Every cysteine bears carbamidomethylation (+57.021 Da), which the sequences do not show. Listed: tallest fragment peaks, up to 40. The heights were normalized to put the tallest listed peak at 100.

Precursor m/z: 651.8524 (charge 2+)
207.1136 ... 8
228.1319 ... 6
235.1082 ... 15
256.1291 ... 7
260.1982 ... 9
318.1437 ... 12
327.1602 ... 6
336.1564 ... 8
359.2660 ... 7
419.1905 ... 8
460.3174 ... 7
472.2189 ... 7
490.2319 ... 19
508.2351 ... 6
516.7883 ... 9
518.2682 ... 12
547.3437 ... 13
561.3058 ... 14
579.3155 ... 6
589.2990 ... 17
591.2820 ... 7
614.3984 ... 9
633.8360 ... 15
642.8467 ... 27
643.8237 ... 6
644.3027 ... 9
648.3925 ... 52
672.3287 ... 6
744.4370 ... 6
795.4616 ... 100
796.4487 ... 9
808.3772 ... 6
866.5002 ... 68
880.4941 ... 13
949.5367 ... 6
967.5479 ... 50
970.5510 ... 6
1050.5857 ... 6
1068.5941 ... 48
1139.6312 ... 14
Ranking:
1) YATTAFTSTVIK: secure, 99%
Elemental formula: C60H95N13O19 | Calculated monoisotopic mass: 1301.6867 Da | Error: +2.7 ppm | Explained intensity: 72% | Bond coverage: 10 of 11 | Precursor neutral mass: 1301.690 Da | Stretches of unproven order: I11-K12
Explained peaks: 207.11 a2; 235.11 b2; 260.20 y2; 318.14 b3-H2O; 336.16 b3; 359.27 y3; 419.19 b4-H2O; 460.32 y4; 490.23 b5-H2O; 547.34 y5; 642.85 p-H2O^2+; 648.39 y6; 795.46 y7; 866.50 y8; 949.54 y9-H2O; 967.55 y9; 1050.59 y10-H2O; 1068.59 y10; 1139.63 y11

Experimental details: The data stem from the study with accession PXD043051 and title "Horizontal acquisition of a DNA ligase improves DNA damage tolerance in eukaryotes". The sample under study is from Adineta vaga. Digestion was done with trypsin. Mass spectrometer: timsTOF Pro.